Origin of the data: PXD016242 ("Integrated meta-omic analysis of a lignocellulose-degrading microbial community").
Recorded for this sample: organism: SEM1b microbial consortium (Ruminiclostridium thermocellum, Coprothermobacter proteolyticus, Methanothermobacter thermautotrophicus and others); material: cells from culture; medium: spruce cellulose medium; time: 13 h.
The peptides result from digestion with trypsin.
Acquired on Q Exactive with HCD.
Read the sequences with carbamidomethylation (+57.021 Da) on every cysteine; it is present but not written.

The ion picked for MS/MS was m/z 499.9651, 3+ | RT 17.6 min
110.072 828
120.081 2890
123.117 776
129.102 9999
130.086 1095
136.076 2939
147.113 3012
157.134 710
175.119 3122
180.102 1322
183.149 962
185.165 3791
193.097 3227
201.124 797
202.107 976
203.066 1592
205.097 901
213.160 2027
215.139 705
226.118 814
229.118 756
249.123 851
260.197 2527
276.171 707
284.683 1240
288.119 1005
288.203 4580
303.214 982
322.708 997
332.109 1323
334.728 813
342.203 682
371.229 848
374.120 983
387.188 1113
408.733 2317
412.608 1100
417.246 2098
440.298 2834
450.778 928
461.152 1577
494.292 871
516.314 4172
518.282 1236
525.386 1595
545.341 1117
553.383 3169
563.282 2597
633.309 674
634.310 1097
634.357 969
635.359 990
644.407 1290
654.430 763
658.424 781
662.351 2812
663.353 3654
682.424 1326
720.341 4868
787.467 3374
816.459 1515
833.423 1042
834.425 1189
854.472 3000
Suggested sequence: RIIGLEGDKVEIR - very high
Elemental formula: C65H116N20O20
Monoisotopic mass: 1496.8675 Da
Mass error: +4.0 ppm
Matched intensity: 29%
Bonds covered: 8 of 12
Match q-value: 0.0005
Protein match: Signal peptidase I (Cthe_1330, A3DF33)
Taxon: Acetivibrio thermocellus
Residues whose order the peaks leave open: R1-G4, G7-D8
Annotation:
288.203 → y2
516.314 → y4
553.383 → b5
175.119 → y1
854.472 → b8
440.298 → b4
408.733 → y7++
417.246 → y3
525.386 → a5
816.459 → y7
682.424 → b6
644.407 → y5
322.708 → y5++
494.292 → precursor-NH3+++
654.430 → a6
342.203 → internal-VEI